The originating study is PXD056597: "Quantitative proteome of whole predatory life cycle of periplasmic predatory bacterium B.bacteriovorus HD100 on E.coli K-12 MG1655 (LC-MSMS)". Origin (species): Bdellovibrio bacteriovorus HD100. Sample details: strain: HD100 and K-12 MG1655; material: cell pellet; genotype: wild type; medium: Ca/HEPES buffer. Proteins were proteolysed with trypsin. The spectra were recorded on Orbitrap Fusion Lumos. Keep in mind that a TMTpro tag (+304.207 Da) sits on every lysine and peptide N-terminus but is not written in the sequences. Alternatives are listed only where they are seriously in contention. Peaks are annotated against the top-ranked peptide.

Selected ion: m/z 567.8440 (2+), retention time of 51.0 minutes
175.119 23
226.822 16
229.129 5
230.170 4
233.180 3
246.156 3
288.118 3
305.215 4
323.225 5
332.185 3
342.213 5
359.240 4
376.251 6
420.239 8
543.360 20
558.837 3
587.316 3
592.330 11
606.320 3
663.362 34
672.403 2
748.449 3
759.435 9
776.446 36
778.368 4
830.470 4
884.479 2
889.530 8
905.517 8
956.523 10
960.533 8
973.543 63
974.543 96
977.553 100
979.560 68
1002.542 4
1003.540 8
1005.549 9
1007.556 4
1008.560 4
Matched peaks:
175.12,y1+ +R
246.16,y2+ +A
359.24,y3+ +L
543.36,y5+ +AL
672.40,y6+ +E
759.44,y7+ +S
376.25,b1+ +A
592.33,b3+ +SE
663.36,b4+ +A
776.45,b5+ +L
889.53,b6+ +L
229.13,y2-NH3+
342.21,y3-NH3+
748.45,a5+
558.84,parent-H2O++
288.12,int SEA
305.22,cleaved tag
Peptide: ASEALLAR (near certain, 99%)
Chemical formula: C43[13C]7H88N12[15N]2O15 | Theoretical neutral mass: 1133.6729 Da | Precursor mass error: +0.5 ppm | Intensity explained: 29% | Backbone bonds with an ion: 7 of 7 | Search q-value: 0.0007 | Protein: Pyruvate dehydrogenase E1 component (ace, Q6MQR6) | Residues: 771-778 | Order not fixed by the main ion series: none